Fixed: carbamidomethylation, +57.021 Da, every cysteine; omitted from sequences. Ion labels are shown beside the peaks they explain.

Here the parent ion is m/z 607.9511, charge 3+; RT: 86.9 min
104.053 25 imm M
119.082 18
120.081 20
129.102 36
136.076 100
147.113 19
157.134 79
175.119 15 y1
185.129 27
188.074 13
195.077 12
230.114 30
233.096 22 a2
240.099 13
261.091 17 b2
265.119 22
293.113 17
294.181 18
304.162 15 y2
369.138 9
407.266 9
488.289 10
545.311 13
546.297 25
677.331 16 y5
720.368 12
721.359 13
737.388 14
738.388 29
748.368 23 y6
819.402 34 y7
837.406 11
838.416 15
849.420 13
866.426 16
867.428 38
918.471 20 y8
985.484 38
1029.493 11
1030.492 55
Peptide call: MEEQEEKVAAMLEER
Reliability: 0.99
Modified residues: none
Backbone bonds with an ion: 7 of 14
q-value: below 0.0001
Residues the ladder does not order: M1-E2, E3-K7, M11-E13
Probable second peptide in the scan: ALYEQSDIFK/2 at m/z 607.31, with 147.113 is y1; 185.129 is b2; 294.181 is y2; 407.266 is y3; 737.388 is y6; 866.426 is y7; 1029.493 is y8

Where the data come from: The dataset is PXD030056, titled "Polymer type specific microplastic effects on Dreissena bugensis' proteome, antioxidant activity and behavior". Taxon: Dreissena rostriformis bugensis. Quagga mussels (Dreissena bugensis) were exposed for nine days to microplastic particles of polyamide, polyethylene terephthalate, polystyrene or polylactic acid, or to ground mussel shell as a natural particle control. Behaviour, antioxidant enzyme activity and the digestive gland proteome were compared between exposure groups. Recorded for this sample: material: digestive gland. The proteins were cleaved with trypsin. MS/MS acquired on Q Exactive HF-X.